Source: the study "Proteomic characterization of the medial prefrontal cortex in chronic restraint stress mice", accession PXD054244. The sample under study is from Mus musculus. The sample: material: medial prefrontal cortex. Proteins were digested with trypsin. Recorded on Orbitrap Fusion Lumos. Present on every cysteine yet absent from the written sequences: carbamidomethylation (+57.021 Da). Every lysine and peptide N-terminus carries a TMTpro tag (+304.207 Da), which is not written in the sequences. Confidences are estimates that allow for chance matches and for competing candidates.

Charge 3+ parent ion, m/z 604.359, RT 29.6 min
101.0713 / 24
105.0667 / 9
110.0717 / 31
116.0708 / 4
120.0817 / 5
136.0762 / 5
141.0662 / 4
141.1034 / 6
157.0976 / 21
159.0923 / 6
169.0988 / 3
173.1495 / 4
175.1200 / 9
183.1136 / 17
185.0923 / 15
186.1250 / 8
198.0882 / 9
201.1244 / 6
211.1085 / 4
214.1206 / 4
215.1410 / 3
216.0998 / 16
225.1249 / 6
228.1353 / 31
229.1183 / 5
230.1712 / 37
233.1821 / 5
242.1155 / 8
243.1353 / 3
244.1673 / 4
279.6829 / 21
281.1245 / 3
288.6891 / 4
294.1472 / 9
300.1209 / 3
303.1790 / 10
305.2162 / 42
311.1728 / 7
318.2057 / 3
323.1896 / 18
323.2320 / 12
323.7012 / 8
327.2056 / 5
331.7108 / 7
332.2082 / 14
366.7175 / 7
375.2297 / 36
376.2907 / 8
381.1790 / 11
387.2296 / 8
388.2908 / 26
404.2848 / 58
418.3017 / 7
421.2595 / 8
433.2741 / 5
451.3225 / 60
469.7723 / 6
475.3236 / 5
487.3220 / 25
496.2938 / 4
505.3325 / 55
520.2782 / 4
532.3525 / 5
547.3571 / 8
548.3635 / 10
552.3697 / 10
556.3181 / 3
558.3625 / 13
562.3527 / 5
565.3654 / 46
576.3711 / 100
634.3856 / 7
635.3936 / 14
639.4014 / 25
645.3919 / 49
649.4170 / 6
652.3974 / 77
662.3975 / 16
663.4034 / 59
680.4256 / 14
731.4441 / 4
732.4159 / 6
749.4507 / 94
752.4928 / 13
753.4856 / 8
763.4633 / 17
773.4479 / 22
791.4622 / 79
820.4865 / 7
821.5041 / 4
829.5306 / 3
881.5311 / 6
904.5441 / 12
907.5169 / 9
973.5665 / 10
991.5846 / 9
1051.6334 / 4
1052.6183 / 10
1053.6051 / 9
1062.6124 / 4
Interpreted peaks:
101.0713 → Q immonium
141.1034 → internal AP-CO
157.0976 → internal PS-CO
169.0988 → internal AP
183.1136 → internal LS-H2O
185.0923 → internal PS
198.0882 → internal SQ-H2O
201.1244 → internal LS
216.0998 → internal SQ
305.2162 → tag ion
366.7175 → y4-NH3 2+
375.2297 → y4 2+
376.2907 → a1
404.2848 → b1
451.3225 → y1
487.3220 → b2-H2O
505.3325 → b2
547.3571 → y2-H2O
558.3625 → b3-H2O
565.3654 → y2
576.3711 → b3
634.3856 → y3-H2O
645.3919 → b4-H2O
652.3974 → y3
663.4034 → b4
731.4441 → y4-H2O
749.4507 → y4
763.4633 → a5
773.4479 → b5-H2O
791.4622 → b5
820.4865 → y5
904.5441 → b6
907.5169 → y6
973.5665 → b7-H2O
991.5846 → b7
1062.6124 → b8
Sequence: VTASQLSAPSNK (0.99)
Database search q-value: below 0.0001
Measured neutral mass: 1810.055 Da